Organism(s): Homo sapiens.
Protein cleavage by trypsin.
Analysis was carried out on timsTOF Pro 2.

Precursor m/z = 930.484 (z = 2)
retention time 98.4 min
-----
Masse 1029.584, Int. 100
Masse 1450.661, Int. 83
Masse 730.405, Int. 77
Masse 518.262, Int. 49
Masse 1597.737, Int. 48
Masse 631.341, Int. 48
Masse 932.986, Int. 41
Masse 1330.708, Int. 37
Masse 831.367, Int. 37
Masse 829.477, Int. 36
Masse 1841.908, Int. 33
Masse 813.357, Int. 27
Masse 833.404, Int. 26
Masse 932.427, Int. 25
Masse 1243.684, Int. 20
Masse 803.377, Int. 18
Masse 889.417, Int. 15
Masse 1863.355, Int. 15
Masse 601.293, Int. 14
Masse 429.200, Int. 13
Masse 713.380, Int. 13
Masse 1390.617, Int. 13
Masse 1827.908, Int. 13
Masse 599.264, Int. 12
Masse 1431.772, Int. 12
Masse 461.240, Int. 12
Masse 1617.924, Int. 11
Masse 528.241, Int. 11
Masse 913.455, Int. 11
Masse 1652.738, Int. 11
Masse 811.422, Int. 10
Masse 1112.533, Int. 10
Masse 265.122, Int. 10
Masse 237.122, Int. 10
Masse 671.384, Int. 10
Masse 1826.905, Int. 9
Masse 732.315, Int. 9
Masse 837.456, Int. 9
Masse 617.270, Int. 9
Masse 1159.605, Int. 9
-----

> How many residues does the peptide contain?
Its length is 18 residues.

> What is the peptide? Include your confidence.
* GELETSDVVTVVLGQDAK (high, 99%)

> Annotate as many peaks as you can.
1029.584,y10
730.405,y7
518.262,y5
631.341,y6
1330.708,y13
831.367,b8
829.477,y8
813.357,b8-H2O
1243.684,y12
803.377,a8
429.200,b4
713.380,y7-NH3
599.264,b6-H2O
1431.772,y14
461.240,y4
1112.533,b11-H2O
732.315,b7
837.456,y16^2
617.270,b6

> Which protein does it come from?
Nectin-4 (NECTIN4, Q96NY8), residues 32 to 49.

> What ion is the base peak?
The peak at m/z 1029.584 is the ion y10, which here means the last 10 residues (VTVVLGQDAK), charge 1+.